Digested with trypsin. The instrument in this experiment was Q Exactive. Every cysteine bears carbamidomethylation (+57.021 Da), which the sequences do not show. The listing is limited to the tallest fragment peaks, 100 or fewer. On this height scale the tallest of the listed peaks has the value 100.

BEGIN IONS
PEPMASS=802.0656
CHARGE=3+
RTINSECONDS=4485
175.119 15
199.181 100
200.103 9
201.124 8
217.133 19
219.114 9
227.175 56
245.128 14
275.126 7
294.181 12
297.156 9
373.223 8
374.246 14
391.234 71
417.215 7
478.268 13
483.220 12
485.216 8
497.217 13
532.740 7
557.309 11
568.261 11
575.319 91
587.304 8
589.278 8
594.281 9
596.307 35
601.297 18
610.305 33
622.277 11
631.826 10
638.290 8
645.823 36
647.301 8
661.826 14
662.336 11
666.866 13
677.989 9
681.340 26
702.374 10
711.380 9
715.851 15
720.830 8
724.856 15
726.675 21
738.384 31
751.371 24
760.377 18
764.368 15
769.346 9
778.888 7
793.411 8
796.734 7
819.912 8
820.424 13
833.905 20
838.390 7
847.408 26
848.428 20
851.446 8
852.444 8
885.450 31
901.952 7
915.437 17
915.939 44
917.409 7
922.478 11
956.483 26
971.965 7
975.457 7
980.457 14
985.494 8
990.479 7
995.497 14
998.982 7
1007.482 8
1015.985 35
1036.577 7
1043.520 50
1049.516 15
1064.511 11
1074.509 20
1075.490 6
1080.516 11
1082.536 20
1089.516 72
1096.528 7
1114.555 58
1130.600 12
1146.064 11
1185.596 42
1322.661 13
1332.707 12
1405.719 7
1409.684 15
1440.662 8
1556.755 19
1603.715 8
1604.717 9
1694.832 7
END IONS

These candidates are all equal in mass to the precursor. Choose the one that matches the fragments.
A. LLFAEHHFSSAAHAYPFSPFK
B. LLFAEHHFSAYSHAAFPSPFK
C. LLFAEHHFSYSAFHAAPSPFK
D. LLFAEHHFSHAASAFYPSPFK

D = LLFAEHHFSHAASAFYPSPFK. b and y ions matched in the spectrum: 25 for A, 24 for B, 23 for C and 34 for D.

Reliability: 99%
Annotated peaks:
- 199.181: a2
- 217.133: int PF-CO
- 219.114: int FA
- 227.175: b2
- 245.128: int PF
- 275.126: int HH
- 294.181: y2
- 373.223: y3-H2O
- 374.246: b3
- 391.234: y3
- 478.268: y4
- 485.216: int FAEH
- 557.309: y5-H2O
- 575.319: y5
- 601.297: b10-H2O^2
- 610.305: b10^2
- 645.823: b11^2
- 661.826: y12^2
- 681.340: b12^2
- 711.380: b6
- 715.851: b13-H2O^2
- 724.856: b13^2
- 726.675: y19^3
- 738.384: y6
- 751.371: b14-H2O^2
- 760.377: b14^2
- 764.368: y20^3
- 778.888: y14^2
- 833.905: b15^2
- 847.408: y15^2
- 885.450: y7
- 915.437: b16^2
- 915.939: y16^2
- 956.483: y8
- 980.457: y17^2
- 995.497: b8
- 1007.482: b18^2
- 1015.985: y18^2
- 1043.520: y9
- 1080.516: y19-H2O^2
- 1082.536: b9
- 1089.516: y19^2
- 1114.555: y10
- 1146.064: y20^2
- 1185.596: y11
- 1322.661: y12
- 1409.684: y13
- 1556.755: y14